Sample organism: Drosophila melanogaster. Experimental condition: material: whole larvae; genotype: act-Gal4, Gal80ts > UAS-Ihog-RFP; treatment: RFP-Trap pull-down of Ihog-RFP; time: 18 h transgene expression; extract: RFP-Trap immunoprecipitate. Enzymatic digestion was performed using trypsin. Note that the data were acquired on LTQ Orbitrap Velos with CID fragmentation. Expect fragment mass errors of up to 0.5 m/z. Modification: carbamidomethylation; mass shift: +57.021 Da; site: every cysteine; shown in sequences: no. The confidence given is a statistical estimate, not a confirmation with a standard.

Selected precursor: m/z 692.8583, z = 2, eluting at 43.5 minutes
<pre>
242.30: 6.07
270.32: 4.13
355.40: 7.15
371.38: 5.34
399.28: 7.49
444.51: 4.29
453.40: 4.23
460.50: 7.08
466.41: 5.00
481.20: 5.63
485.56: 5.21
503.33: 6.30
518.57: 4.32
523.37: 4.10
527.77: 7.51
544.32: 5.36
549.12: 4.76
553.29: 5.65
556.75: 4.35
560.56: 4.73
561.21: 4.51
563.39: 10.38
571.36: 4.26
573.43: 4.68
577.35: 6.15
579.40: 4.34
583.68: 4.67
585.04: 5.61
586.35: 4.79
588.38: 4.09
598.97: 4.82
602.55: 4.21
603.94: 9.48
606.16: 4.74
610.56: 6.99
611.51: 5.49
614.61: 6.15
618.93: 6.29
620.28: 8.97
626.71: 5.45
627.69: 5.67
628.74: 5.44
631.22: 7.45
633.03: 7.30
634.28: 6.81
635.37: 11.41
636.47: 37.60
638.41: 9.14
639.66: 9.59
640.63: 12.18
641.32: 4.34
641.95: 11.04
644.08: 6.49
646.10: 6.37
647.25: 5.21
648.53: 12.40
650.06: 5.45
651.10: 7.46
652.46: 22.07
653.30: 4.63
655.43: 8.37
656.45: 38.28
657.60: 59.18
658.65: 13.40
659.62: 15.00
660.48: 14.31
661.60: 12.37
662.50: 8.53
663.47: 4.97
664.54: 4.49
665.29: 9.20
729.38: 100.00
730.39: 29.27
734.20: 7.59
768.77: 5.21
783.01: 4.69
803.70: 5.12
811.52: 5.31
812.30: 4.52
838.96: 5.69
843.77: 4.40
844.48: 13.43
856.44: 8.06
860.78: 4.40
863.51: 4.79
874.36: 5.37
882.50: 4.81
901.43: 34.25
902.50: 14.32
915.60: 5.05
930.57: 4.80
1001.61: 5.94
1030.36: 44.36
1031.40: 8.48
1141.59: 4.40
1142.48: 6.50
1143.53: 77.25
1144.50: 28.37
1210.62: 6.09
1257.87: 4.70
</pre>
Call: IKLEGDPENVDR
Confidence in the match: near certain, 99%
Mods: none | Formula: C58H97N17O22 | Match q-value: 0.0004 | Protein's organism: Drosophila melanogaster
Identified fragments:
503.33  y4
729.38  y6
844.48  y7
901.43  y8
1030.36  y9
1143.53  y10
636.47  y11^2+
242.30  b2
355.40  b3
656.45  b6
882.50  b8
1210.62  b11
563.39  y10-H2O^2+
466.41  b4-H2O
523.37  b5-H2O
638.41  b6-H2O
730.39  y6 isotope
902.50  y8 isotope
1031.40  y9 isotope
1144.50  y10 isotope